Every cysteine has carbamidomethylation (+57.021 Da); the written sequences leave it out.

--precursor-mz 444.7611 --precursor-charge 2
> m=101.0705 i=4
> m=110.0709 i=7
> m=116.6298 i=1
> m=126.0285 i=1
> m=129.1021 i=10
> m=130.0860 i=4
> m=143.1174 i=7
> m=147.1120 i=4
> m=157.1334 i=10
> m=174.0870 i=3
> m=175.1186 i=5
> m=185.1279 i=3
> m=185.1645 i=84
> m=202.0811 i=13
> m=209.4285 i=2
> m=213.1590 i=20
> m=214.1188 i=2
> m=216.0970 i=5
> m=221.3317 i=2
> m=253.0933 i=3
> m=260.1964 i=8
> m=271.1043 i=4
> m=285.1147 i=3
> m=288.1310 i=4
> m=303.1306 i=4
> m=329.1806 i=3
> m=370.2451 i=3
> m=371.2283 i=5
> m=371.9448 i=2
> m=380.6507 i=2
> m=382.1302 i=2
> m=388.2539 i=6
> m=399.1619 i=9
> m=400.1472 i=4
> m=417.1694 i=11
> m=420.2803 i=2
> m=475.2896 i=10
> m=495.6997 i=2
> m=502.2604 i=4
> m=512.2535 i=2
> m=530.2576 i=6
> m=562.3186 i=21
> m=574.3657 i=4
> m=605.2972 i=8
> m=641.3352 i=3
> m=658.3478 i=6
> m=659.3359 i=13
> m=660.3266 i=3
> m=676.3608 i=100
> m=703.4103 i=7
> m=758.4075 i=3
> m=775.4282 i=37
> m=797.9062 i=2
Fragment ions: 147.1120: y1 +K, 260.1964: y2 +L, 388.2539: y3 +Q, 475.2896: y4 +S, 562.3186: y5 +S, 676.3608: y6 +N, 775.4282: y7 +V, 213.1590: b2 +IV, 129.1021: y1-H2O, 130.0860: y1-NH3, 370.2451: y3-H2O, 371.2283: y3-NH3, 658.3478: y6-H2O, 659.3359: y6-NH3, 758.4075: y7-NH3, 185.1645: a2, 174.0870: NS-CO internal, 202.0811: NS internal, 214.1188: VN internal, 216.0970: SQ internal, 303.1306: SSQ internal, 329.1806: SQL internal, 417.1694: NSSQ internal, 101.0705: Q immonium
Likeliest peptide: IVNSSQLK
Estimated confidence: very strong
Lower-ranked matches: n/a
PTMs: none; Mass error: +0.0 ppm; Matched intensity: 77%; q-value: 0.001; Measured neutral mass: 887.508 Da; Order not fixed by the main ion series: none

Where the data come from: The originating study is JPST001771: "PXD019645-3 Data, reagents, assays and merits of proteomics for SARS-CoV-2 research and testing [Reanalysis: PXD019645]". The study provides deep proteomes of cell line models used in SARS-CoV-2 research (Calu-3, Caco-2, ACE2-transfected A549, Vero E6) and follows proteome changes upon SARS-CoV-2 infection of Vero E6 cells. It also builds spectral libraries for DIA and PRM assays of viral proteins. Sample details: material: cells. enzyme=trypsin. Which instrument? Orbitrap Fusion Lumos.